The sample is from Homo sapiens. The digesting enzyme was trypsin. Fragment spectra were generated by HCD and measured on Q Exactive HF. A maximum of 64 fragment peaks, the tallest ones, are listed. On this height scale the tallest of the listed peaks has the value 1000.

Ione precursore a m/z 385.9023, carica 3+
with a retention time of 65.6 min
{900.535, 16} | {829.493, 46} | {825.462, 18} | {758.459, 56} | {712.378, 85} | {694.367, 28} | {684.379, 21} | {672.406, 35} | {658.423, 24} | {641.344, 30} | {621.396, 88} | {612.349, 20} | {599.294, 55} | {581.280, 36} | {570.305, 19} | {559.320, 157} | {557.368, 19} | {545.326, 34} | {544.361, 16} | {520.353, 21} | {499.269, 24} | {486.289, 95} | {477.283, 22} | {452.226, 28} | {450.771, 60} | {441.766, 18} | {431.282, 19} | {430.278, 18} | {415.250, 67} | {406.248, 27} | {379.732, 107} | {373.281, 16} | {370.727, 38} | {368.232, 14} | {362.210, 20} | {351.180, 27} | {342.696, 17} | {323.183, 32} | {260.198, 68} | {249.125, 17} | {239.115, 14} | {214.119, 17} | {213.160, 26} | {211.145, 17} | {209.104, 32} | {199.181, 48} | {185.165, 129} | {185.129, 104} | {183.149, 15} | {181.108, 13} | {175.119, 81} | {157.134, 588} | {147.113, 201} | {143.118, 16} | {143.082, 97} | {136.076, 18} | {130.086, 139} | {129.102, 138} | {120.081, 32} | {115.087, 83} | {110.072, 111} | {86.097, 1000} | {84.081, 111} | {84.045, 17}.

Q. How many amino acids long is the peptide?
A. Length: 11 residues.

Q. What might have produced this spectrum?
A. AIAAAHTFLLK (prob. 99%)

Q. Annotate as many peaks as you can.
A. y1 147.113 | y2 260.198 | y3 373.281 | y4 520.353 | y5 621.396 | y6 758.459 | y6^2 379.732 | y7 829.493 | y7^2 415.250 | y8 900.535 | y8^2 450.771 | y9^2 486.289 | b2 185.129 | y1-H2O 129.102 | y1-NH3 130.086 | y6-H2O^2 370.727 | y7-H2O^2 406.248 | y8-H2O^2 441.766 | y9-H2O^2 477.283 | a2 157.134 | int AA-CO 115.087 | int AA 143.082 | int AH-CO 181.108 | int AH 209.104 | int AAA 214.119 | int HT 239.115 | int TF 249.125 | int AAAH 351.180 | int TFL 362.210 | int HTFL 499.269 | K-NH3 immonium 84.081 | L/I immonium 86.097 | H immonium 110.072 | F immonium 120.081